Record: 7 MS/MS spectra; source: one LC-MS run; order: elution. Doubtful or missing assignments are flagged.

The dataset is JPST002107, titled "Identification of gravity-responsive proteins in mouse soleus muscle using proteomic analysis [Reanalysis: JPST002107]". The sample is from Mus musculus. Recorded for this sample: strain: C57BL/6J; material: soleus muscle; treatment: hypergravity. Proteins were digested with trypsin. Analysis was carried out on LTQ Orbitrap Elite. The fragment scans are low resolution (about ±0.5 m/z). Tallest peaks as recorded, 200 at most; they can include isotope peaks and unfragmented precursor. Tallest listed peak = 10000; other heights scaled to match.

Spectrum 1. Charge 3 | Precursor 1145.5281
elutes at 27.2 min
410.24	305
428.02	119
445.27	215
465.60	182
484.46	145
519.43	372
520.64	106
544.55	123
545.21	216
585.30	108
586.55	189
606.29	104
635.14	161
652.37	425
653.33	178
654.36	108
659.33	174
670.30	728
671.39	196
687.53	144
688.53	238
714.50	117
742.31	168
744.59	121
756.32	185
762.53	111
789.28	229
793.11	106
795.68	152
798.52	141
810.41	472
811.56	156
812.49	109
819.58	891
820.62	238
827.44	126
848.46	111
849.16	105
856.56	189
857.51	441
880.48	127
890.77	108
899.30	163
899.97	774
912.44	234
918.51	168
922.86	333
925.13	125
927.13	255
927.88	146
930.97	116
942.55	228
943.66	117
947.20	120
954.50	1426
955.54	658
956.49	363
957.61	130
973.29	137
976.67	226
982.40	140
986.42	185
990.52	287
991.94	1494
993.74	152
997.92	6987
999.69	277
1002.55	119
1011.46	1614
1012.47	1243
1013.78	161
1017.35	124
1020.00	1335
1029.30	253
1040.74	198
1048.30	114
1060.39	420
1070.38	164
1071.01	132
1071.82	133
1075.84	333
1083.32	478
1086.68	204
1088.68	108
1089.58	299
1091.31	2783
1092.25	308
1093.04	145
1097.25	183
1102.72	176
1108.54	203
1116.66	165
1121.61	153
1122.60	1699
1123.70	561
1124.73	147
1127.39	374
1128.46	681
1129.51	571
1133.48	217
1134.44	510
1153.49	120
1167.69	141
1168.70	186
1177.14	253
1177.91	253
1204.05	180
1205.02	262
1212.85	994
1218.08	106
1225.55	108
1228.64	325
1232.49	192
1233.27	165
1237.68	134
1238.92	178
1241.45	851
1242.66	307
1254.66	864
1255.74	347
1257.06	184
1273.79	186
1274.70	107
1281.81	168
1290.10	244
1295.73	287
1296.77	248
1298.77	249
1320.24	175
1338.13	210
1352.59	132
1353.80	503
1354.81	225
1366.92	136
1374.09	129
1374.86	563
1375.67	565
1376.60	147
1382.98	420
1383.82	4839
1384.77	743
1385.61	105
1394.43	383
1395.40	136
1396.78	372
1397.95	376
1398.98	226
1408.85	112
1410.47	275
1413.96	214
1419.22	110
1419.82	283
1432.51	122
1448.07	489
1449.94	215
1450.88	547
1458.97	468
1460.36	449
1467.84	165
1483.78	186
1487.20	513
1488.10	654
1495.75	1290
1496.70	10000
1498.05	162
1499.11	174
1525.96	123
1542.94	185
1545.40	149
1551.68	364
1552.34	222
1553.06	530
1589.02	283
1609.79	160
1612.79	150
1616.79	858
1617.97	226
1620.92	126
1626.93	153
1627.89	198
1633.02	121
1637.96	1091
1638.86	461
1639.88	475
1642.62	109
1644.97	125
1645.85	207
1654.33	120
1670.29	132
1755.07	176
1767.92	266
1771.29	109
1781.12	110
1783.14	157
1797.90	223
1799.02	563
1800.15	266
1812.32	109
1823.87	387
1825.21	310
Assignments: 519.43 [y5], 652.37 [b8-H2O], 653.33 [b8-H2O isotope], 819.58 [y18 2+], 857.51 [y9], 954.50 [y10 or b11], 976.67 [y21 2+], 997.92 [y33 3+], 1011.46 [y11], 1012.47 [y11 isotope], 1020.00 [b23 2+], 1091.31 [y24 2+], 1122.60 [y12-NH3 or b13-NH3], 1177.14 [y26 2+], 1212.85 [b27 2+], 1241.45 [y27 2+ or b28 2+], 1254.66 [b14], 1255.74 [b14 isotope], 1295.73 [y14], 1296.77 [y14 isotope], 1396.78 [y15], 1397.95 [y15 isotope], 1458.97 [b33 2+], 1495.75 [y33 2+], 1589.02 [y35 2+], 1637.96 [y18], 1638.86 [y18 isotope], 1797.90 [b20], 1823.87 [y20]
Sequences that fit:
1. GNSGEPGAP(ox)GNKGDTGAKGEP(ox)GATGVQGPP(ox)GPAGEEGK (confidence 60%)
2. GNSGEPGAP(ox)GNKGDTGAKGEP(ox)GATGVQGPPGP(ox)AGEEGK (confidence 5%)
Too few site-determining ions to place the modification firmly.

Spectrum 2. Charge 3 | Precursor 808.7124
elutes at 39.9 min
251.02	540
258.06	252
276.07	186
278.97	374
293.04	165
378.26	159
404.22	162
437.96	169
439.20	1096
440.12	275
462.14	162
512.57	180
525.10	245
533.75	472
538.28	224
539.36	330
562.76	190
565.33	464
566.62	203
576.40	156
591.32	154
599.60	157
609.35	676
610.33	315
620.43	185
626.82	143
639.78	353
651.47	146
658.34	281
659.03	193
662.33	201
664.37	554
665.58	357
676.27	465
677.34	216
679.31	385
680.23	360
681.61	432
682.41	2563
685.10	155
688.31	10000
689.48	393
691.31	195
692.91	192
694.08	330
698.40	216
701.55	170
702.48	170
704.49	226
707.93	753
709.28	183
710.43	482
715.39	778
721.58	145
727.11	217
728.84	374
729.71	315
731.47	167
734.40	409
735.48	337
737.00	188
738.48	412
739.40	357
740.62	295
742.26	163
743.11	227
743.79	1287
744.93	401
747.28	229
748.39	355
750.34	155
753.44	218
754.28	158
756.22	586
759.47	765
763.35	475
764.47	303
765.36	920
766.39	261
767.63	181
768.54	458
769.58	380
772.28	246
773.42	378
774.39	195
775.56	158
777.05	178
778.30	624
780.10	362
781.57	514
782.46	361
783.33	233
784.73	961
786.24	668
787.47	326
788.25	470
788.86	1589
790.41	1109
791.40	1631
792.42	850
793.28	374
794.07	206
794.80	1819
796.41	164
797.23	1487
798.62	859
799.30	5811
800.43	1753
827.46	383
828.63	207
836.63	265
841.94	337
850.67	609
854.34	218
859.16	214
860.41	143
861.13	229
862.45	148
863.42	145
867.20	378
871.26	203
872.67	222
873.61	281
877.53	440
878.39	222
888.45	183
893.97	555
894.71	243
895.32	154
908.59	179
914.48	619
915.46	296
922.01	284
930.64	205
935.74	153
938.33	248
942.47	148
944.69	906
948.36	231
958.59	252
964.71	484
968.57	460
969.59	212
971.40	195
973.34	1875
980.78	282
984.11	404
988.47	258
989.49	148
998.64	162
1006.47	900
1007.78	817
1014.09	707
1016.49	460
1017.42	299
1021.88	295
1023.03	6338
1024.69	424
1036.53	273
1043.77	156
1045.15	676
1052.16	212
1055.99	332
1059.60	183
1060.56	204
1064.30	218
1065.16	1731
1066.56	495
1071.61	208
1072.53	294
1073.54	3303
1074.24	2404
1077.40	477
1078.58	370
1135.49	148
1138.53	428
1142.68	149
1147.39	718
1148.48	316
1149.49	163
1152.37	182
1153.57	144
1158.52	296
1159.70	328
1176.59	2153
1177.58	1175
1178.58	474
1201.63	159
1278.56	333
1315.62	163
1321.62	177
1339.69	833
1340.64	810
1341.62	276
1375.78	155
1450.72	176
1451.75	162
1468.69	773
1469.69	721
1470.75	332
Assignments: 565.33 [y5], 664.37 [y6], 688.31 [b20 3+], 765.36 [y22 3+], 790.41 [b16-H2O 2+], 799.30 [b16 2+], 827.46 [y7], 828.63 [y7 isotope], 914.48 [y8], 915.46 [y8 isotope], 944.69 [y17 2+], 968.57 [b10], 969.59 [b10 isotope], 973.34 [y18 2+], 1007.78 [y19-H2O 2+ or y19-NH3 2+], 1073.54 [y21 2+]
Sequences that fit:
1. MFGGSGTSSRPSSN(deam)RSYVTTSTR (confidence 60%)
2. MFGGSGTSSRPSSNR(cit)SYVTTSTR (confidence 25%)
Too few site-determining ions to place the modification firmly.
Source protein: Vimentin (Vim, P20152)
Location: 14-36

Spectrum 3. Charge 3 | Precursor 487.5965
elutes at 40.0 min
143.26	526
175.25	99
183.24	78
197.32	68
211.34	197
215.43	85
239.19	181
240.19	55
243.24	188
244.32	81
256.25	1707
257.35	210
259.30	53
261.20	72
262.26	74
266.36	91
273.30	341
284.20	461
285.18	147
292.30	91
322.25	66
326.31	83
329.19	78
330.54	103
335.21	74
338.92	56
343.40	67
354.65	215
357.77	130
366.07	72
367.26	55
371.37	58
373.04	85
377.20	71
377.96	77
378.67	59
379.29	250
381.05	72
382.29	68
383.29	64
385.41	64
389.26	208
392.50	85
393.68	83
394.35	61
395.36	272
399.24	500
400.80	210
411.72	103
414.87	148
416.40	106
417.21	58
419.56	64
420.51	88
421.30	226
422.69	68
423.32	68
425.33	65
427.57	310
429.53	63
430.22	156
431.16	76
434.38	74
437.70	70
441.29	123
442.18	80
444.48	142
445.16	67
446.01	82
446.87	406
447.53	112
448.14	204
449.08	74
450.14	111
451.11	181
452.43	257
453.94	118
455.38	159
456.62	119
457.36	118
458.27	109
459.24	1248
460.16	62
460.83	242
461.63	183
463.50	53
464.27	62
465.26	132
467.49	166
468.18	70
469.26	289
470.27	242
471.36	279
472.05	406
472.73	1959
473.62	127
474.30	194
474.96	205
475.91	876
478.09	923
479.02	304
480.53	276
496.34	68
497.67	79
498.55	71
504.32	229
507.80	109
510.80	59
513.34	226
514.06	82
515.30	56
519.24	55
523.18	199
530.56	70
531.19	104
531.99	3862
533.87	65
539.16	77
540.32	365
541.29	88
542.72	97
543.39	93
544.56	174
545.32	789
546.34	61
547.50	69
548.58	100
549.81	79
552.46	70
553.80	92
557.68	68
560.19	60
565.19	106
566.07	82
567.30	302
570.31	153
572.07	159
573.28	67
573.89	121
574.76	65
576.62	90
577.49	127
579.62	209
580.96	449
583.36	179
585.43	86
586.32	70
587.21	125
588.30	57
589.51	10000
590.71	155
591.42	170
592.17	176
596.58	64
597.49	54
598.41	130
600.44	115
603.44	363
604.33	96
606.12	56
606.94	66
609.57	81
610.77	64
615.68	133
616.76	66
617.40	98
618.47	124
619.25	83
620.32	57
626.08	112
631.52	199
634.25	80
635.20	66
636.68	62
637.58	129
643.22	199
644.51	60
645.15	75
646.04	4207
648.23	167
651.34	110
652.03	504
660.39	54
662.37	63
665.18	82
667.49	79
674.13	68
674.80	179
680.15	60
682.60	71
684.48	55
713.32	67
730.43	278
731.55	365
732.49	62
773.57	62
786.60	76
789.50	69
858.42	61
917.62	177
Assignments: 256.25 [a2], 284.20 [b2], 389.26 [y4], 399.24 [b3], 504.32 [y5], 531.99 [y10 2+], 567.30 [b5], 589.51 [y11 2+], 603.44 [y6], 604.33 [y6 isotope], 646.04 [y12 2+], 730.43 [b6], 731.55 [y7], 732.49 [y7 isotope]
Sequences that fit:
1. (cam)-ILDPAYQVDKGGK (confidence 70%)

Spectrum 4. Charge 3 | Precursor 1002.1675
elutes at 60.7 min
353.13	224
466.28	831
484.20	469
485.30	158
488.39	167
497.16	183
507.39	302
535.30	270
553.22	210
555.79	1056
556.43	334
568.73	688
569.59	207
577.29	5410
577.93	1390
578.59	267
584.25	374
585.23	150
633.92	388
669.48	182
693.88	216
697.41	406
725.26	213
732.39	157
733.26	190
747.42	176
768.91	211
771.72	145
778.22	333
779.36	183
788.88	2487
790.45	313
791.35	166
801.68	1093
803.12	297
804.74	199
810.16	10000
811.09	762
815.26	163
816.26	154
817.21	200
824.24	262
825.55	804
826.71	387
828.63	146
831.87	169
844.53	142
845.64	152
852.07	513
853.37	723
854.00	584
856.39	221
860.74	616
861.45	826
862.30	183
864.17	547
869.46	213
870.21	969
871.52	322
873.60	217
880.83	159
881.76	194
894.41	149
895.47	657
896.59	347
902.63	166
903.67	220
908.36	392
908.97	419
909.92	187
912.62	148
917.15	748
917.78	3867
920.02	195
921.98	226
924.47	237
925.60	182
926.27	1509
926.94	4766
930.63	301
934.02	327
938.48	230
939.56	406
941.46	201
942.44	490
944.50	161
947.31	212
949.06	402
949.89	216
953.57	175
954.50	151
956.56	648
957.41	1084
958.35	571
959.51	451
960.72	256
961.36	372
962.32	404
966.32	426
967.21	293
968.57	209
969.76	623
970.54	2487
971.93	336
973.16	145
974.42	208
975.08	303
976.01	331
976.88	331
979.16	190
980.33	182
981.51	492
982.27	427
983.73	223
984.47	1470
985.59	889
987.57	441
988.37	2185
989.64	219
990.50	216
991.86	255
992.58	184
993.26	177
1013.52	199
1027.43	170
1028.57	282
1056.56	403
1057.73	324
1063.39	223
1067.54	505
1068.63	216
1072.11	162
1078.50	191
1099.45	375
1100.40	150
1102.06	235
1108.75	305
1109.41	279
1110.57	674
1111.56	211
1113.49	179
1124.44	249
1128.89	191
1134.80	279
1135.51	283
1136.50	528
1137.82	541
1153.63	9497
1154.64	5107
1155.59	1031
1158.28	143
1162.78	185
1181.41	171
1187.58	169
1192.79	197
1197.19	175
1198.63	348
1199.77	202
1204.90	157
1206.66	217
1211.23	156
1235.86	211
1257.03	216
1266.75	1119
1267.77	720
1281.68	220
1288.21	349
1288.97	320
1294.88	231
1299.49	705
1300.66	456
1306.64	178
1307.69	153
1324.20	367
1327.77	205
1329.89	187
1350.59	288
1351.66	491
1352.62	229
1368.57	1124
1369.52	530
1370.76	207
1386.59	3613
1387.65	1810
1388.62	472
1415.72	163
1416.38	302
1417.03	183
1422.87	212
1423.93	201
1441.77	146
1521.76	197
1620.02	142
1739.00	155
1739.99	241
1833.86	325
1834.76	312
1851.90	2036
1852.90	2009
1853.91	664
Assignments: 577.29 [y11 2+], 801.68 [y16-NH3 2+], 810.16 [y16 2+], 825.55 [b17-H2O 2+], 870.21 [b18 2+], 917.78 [b19-H2O 2+ or b19-NH3 2+], 926.27 [b19 2+], 984.47 [b10], 985.59 [b10 isotope], 1056.56 [y10], 1057.73 [y10 isotope], 1099.45 [b11], 1100.40 [b11 isotope], 1153.63 [y11], 1154.64 [y11 isotope], 1266.75 [y12], 1267.77 [y12 isotope], 1288.21 [y25 2+], 1299.49 [b13], 1300.66 [b13 isotope], 1368.57 [b14-H2O], 1369.52 [b14-H2O isotope], 1386.59 [b14], 1387.65 [b14 isotope], 1833.86 [b19-H2O], 1834.76 [b19-H2O isotope], 1851.90 [b19], 1852.90 [b19 isotope]
Sequences that fit:
1. EAGTAPAKEEDEASPPSALPPGLGSR(cit)ALER (confidence 40%)

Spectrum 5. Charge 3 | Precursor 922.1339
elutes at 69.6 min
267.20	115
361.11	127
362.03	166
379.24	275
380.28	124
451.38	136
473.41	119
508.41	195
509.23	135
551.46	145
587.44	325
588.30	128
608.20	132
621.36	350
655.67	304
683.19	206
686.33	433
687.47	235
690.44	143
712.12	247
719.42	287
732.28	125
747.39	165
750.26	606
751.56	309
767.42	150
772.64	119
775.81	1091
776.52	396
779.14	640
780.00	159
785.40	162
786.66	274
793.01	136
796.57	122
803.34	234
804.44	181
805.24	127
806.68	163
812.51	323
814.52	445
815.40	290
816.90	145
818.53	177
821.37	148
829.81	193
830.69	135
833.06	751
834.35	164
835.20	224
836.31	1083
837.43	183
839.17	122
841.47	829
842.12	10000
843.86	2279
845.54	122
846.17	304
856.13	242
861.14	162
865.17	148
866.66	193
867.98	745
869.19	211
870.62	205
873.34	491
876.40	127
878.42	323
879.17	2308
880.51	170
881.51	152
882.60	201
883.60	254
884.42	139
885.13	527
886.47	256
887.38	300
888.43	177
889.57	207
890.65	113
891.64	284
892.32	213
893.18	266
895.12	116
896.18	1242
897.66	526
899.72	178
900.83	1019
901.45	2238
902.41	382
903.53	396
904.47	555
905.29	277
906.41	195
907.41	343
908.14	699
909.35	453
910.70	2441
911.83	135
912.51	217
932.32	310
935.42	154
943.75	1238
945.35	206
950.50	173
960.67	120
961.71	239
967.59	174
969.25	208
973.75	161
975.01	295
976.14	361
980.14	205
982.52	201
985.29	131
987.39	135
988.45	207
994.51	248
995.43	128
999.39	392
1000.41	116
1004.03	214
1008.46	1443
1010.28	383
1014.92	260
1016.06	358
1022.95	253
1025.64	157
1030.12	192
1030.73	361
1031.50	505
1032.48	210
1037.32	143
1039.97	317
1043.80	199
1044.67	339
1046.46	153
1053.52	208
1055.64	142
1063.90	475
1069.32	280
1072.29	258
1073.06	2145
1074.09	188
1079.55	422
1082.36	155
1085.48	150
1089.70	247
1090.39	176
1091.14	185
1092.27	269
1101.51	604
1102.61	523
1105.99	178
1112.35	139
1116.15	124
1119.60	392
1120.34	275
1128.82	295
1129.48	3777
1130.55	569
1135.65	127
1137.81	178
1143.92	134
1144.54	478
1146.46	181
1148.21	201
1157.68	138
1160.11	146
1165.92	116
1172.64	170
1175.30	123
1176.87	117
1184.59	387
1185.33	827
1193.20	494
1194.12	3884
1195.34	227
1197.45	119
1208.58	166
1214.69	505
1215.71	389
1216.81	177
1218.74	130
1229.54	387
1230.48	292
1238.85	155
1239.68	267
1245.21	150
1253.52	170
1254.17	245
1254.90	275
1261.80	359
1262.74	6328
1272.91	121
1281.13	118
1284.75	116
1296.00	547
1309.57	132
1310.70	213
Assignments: 379.24 [b3], 621.36 [b5], 686.33 [y5], 687.47 [y5 isotope], 750.26 [b6], 775.81 [b13 2+], 814.52 [y6], 815.40 [y6 isotope], 842.12 [y21 3+], 843.86 [y14 2+], 879.17 [b7], 901.45 [y7], 902.41 [y7 isotope], 943.75 [y16 2+], 1008.46 [y17 2+], 1079.55 [b9], 1101.51 [y9], 1102.61 [y9 isotope], 1129.48 [y19 2+], 1185.33 [y20-NH3 2+], 1214.69 [y10], 1215.71 [y10 isotope]
Sequences that fit:
1. IQHELEEAEERADIAESQVNK(cam)LR (confidence 35%)
2. LQHELEEAEERADIAESQVNK(cam)LR (confidence 35%)
The I/L forms fit the peaks equally well.

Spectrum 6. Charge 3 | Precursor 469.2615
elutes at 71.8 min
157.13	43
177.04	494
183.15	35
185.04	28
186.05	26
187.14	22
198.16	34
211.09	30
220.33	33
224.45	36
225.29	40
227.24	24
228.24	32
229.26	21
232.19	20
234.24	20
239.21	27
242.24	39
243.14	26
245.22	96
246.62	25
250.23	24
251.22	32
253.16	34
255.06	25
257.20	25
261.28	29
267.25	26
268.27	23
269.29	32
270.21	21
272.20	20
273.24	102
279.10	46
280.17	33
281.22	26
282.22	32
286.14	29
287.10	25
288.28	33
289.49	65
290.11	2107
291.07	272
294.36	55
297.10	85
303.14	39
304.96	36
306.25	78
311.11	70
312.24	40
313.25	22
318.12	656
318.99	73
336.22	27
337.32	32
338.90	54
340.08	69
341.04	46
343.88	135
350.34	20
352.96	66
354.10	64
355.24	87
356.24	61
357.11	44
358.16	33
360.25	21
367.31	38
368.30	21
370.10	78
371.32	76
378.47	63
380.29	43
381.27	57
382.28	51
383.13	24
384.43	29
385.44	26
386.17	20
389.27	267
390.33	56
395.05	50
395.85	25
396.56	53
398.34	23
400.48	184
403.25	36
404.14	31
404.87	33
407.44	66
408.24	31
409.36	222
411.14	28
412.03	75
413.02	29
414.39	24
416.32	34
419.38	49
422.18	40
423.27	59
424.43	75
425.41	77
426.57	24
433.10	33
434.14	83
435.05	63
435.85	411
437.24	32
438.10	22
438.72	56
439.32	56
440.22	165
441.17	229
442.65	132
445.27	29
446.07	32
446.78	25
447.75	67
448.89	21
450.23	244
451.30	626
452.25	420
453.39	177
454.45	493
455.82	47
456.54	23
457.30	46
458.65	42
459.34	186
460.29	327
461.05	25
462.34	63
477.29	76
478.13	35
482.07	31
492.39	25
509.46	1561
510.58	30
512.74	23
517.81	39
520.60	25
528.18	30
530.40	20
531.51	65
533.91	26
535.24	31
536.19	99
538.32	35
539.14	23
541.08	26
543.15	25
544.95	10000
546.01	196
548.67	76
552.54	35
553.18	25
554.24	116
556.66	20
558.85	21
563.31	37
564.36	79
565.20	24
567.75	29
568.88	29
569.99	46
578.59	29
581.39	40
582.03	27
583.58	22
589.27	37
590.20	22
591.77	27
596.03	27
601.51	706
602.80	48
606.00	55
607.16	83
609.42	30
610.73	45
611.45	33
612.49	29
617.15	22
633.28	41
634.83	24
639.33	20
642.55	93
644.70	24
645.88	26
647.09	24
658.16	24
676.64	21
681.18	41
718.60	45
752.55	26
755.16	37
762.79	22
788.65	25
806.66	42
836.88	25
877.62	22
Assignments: 177.04 [a1], 290.11 [a2], 318.12 [b2], 389.27 [b3], 390.33 [b3 isotope], 435.85 [y8 2+], 509.46 [y9 2+], 544.95 [y10 2+], 601.51 [y11 2+]
Sequences that fit:
1. (cam)-FLAFANPLSGRR (confidence 35%)

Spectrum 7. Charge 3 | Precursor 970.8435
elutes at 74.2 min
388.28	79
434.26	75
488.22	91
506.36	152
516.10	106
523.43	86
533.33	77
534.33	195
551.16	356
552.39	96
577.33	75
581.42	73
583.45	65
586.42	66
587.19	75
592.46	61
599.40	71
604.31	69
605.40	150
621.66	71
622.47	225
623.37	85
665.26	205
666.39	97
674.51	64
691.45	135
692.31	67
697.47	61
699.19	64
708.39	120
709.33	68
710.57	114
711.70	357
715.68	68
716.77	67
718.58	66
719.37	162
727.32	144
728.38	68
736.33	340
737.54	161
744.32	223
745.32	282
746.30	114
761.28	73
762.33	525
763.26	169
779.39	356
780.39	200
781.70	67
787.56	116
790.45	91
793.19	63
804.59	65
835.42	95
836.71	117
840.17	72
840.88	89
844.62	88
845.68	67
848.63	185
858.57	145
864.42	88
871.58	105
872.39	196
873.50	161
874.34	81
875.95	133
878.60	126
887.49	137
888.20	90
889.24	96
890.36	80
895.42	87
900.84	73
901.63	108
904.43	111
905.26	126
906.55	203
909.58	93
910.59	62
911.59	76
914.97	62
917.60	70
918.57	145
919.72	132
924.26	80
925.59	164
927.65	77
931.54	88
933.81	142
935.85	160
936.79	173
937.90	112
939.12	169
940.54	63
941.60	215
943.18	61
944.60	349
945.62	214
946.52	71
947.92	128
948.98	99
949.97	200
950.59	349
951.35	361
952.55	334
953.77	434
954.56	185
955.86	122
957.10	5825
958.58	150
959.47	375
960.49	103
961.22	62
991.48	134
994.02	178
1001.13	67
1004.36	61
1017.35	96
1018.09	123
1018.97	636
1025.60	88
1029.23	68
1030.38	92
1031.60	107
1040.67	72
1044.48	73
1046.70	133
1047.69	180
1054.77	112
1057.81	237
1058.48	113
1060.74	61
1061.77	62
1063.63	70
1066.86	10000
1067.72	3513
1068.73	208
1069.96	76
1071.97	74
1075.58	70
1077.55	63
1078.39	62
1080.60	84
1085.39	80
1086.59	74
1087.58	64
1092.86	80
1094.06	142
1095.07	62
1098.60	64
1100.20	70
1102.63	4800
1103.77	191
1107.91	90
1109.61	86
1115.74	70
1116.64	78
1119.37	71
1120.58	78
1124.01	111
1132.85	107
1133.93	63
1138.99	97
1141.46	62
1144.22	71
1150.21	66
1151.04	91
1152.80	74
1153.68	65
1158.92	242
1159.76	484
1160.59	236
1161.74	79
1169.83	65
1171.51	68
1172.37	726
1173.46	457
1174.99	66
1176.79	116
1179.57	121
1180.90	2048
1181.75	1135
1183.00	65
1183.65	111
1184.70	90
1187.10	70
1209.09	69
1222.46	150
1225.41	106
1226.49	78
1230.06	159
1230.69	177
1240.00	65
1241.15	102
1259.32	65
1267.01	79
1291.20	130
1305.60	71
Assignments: 551.16 [b5], 745.32 [y14-H2O 2+], 762.33 [b7-NH3], 763.26 [b7-NH3 isotope], 779.39 [b7], 780.39 [b7 isotope], 941.60 [y9-H2O], 959.47 [y9], 960.49 [y9 isotope], 1066.86 [y20 2+], 1180.90 [y22 2+]
Sequences that fit:
1. YSSNVR(cit)APPPVAYNPIHSPSYPLAAIK (confidence 55%)